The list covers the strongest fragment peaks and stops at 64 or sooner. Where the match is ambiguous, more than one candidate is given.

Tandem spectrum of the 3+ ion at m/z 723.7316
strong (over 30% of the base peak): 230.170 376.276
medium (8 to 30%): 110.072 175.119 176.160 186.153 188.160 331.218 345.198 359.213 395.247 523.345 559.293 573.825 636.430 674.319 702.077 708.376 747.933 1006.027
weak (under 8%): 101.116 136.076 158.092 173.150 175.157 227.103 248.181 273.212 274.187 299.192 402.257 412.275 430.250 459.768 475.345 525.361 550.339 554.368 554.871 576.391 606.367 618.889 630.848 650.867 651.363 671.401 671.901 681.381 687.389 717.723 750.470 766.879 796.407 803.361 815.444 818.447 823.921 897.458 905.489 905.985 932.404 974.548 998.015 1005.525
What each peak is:
ion	m/z
tag ion	230.170
y1	376.276
b3++	395.247
b4++	459.768
y3	550.339
b6++	573.825
b7++	630.848
y4	681.381
b8++	687.389
prec-H2O+++	717.723
y5	796.407
b12++	897.458
y7-H2O	1005.525
Putative peptide: (+229.16)-SK(+229.16)DEIDNLDMSSK(+229.16)
ID confidence: probable
Alternatives: n/a
Modified residues: a TMT 6/10/11-plex tag on the N-terminus, a TMT 6/10/11-plex tag on K2 and a TMT 6/10/11-plex tag on K13 | Chemical formula: C83[13C]12H160N19[15N]3O32S | Mass error: +5.8 ppm | Matched intensity: 35% | Bond coverage: 8 of 12 | Observed mass: 2168.173 Da | Order not shown by the fragments: S1-D3, I5-D6
Probable co-eluting peptide: (+229.16)-EAEDEEEK(+229.16)NLFK(+229.16), charge 3, m/z 723.39; its peaks: b2 430.250, y2 523.345, b3 559.293, y3 636.430, b4 674.319, y4 750.470, b5 803.361, b6 932.404

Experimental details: The sample was sourced from Mus musculus. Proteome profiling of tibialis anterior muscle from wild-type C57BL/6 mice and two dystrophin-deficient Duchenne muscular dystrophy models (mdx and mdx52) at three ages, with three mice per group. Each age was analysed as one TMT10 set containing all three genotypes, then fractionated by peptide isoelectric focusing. The sample: strain: C57BL/6 background; material: tibialis anterior muscle; health: mixed: healthy and Duchenne muscular dystrophy models; time: 80 weeks of age; multiplexed genotypes: wild type, mdx, mdx52 (3 mice each); fraction: IEF fraction 30. Cleaved with trypsin. Spectra were acquired by HCD fragmentation; the instrument was Q Exactive.